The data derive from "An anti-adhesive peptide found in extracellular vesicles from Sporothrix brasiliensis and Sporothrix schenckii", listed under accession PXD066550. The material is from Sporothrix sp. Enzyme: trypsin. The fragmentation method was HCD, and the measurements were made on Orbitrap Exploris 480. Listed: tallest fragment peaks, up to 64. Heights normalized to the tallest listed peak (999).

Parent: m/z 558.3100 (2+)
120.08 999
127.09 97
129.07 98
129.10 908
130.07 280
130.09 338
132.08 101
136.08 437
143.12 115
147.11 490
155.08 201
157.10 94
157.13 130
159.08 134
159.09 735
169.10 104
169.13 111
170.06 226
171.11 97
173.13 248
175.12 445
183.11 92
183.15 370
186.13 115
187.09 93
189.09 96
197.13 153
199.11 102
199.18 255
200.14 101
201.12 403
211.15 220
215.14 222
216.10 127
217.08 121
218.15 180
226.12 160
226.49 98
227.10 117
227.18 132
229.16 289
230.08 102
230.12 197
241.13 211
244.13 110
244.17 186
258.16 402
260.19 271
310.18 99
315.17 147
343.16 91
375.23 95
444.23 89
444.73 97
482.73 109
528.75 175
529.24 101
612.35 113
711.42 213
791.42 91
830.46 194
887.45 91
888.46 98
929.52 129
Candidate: WVNDILDLK
How sure: very strong, 99%
Elemental formula: C52H82N12O15; Calculated mass: 1114.6023 Da; Mass error: +2.9 ppm; Observed mass: 1114.605 Da; Residues whose order the peaks leave open: N3-L6
Assignments: 129.10 = y(1)-H2O, 159.09 = Imm-W, 147.11 = y(1), 258.16 = a(2), 130.09 = y(1)-NH3, 260.19 = y(2), 830.46 = y(7), 929.52 = y(8), 375.23 = y(3), 343.16 = internal NDI